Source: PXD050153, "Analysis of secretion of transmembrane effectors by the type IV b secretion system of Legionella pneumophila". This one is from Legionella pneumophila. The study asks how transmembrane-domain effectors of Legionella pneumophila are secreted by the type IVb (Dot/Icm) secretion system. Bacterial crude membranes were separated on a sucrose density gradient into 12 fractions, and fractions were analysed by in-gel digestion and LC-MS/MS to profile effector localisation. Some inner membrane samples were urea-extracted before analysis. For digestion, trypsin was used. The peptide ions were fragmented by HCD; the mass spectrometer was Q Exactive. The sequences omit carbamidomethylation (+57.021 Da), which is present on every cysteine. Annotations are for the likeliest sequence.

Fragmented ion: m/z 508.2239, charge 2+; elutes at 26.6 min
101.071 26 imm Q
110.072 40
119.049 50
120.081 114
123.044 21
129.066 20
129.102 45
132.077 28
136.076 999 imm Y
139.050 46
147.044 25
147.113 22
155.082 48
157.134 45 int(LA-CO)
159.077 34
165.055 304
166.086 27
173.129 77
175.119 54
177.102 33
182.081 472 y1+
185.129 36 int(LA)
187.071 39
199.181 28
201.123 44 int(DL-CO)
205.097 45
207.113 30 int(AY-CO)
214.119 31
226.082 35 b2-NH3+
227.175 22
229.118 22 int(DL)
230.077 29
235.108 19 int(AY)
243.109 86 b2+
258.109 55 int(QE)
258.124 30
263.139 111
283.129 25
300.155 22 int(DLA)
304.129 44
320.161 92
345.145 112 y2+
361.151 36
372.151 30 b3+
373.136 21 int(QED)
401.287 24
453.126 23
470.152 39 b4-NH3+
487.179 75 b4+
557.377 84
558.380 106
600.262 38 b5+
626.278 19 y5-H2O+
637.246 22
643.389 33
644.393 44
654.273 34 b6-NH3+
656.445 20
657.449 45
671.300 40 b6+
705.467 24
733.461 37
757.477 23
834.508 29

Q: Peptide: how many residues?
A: Number of residues: 8.

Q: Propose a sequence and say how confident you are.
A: NQEDLAYY, very high, 99%